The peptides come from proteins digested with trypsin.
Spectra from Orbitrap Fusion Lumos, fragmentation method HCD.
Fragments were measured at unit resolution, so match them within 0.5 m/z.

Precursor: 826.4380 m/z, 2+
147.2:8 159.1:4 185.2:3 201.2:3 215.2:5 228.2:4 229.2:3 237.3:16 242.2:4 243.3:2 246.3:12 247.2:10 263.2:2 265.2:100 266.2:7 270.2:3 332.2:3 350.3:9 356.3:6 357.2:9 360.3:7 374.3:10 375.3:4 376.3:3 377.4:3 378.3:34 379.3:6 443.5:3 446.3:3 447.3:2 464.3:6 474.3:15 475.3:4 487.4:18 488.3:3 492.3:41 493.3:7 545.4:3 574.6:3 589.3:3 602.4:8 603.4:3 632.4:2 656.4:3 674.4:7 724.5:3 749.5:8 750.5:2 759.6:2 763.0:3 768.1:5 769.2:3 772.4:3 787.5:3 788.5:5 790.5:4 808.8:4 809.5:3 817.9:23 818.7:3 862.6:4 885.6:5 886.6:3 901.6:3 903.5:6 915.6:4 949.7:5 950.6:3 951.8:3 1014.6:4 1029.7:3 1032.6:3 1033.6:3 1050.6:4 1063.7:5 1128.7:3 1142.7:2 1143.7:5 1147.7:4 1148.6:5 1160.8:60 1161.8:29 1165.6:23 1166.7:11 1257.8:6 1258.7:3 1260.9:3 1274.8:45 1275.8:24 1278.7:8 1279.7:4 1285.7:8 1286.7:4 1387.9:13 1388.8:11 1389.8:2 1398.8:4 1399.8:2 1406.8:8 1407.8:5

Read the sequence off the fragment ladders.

The precursor at m/z 826.4380 with charge 2+ has a neutral mass of 1650.861 Da.

The y series goes from the C-terminus, and its starting value is water plus a proton (19.018):
y1 147.2: +128.2 = K/Q
y2 246.3: +99.1 = V
y3 374.3: +128.0 = K/Q
y4 487.4: +113.1 = L/I
y5 602.4: +115.0 = D
y6 749.5: +147.1 = F
y7 862.6: +113.1 = L/I
y8 949.7: +87.1 = S
y9 1063.7: +114.0 = N
y10 1160.8: +97.1 = P
y11 1274.8: +114.0 = N
y12 1387.9: +113.1 = L/I
From: last y ion; to: whole peptide (MH+); difference: 264.0 = maybe T + Y; order not shown

Take a proton (1.007) as the start and read the b series from the N-terminus:
b2 265.2: +264.2 = maybe T + Y; order not shown
b3 378.3: +113.1 = L/I
b4 492.3: +114.0 = N
b5 589.3: +97.0 = P
b7 790.5: +201.2 = maybe N + S; order not shown
b8 903.5: +113.0 = L/I
b9 1050.6: +147.1 = F
b10 1165.6: +115.0 = D
b11 1278.7: +113.1 = L/I
b12 1406.8: +128.1 = K/Q
Remaining mass between the last b ion and MH+ - H2O: 227.1 = maybe A + R, or K/Q + V, or L/I + N; order not shown

So far the sequence reads <264.2>LNPNSLFDL(K/Q)V(K/Q), with masses in place of the unread parts. L stands for leucine or isoleucine, which have the same mass.

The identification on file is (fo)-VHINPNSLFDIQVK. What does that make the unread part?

- (fo)-VH: calculated 264.122, observed 264.2
Peptide mass: 1650.873 Da (calculated).

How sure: highly likely, 85%
Ions assigned: y1+ = 147.2, y2+ = 246.3, y3+ = 374.3, y4+ = 487.4, y5+ = 602.4, y6+ = 749.5, y7+ = 862.6, y8+ = 949.7, y9+ = 1063.7, y10+ = 1160.8, y11+ = 1274.8, y12+ = 1387.9, y13++ = 763.0, b2+ = 265.2, b3+ = 378.3, b4+ = 492.3, b5+ = 589.3, b7+ = 790.5, b8+ = 903.5, b9+ = 1050.6, b10+ = 1165.6, b11+ = 1278.7, b12+ = 1406.8, y2-H2O+ = 228.2, y3-H2O+ = 356.3, y3-NH3+ = 357.2, y10-H2O+ = 1142.7, y10-NH3+ = 1143.7, y11-NH3+ = 1257.8, b3-H2O+ = 360.3, b4-H2O+ = 474.3, b7-H2O+ = 772.4, b8-H2O+ = 885.6, b9-H2O+ = 1032.6, b9-NH3+ = 1033.6, b10-H2O+ = 1147.7, b10-NH3+ = 1148.6, a2+ = 237.3, a3+ = 350.3, a4+ = 464.3, y3+ isotope = 375.3, b3+ isotope = 379.3, y4+ isotope = 488.3, b4+ isotope = 493.3, y5+ isotope = 603.4, y6+ isotope = 750.5, y8+ isotope = 950.6, y10+ isotope = 1161.8, b10+ isotope = 1166.7, y11-NH3+ isotope = 1258.7, y11+ isotope = 1275.8, b11+ isotope = 1279.7, y12+ isotope = 1388.8, b12+ isotope = 1407.8